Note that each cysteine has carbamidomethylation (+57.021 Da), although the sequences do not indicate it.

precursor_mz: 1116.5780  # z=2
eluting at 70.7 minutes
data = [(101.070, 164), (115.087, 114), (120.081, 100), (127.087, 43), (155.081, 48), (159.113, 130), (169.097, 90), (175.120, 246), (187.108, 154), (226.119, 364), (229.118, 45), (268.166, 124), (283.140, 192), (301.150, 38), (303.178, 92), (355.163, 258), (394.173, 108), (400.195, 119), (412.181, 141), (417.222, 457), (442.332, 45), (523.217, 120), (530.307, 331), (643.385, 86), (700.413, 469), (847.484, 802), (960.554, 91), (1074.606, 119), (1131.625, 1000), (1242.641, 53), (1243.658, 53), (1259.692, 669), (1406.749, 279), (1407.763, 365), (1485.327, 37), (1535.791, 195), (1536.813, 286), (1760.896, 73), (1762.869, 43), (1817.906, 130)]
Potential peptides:
1) VSVEGPQEFQGNIFGLINQR	0.99
Modified residues: none
Molecular formula: C99H154N28O31
Calculated mass: 2231.1335 Da
Matched intensity: 90%
Bond coverage: 16 of 19
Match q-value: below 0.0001
Observed mass: 2231.141 Da
Peak identities: 101.070 is immonium Q | 120.081 is immonium F | 127.087 is int GP-CO | 155.081 is int GP | 159.113 is a2 | 169.097 is b2-H2O | 175.120 is y1 | 187.108 is b2 | 226.119 is int PQ | 229.118 is int VE | 268.166 is b3-H2O | 283.140 is int GPQ | 303.178 is y2 | 355.163 is int PQE | 400.195 is y3-NH3 | 412.181 is int EGPQ | 417.222 is y3 | 530.307 is y4 | 643.385 is y5 | 700.413 is y6 | 847.484 is y7 | 960.554 is y8 | 1074.606 is y9 | 1131.625 is y10 | 1242.641 is y11-NH3 | 1259.692 is y11 | 1406.749 is y12 | 1407.763 is y12 isotope | 1535.791 is y13 | 1760.896 is y15 | 1817.906 is y16

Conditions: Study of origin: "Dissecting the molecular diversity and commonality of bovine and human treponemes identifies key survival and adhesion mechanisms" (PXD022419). Sample conditions: material: cell pellet. The proteins were cleaved with trypsin. Measurements were performed with Q Exactive as the instrument.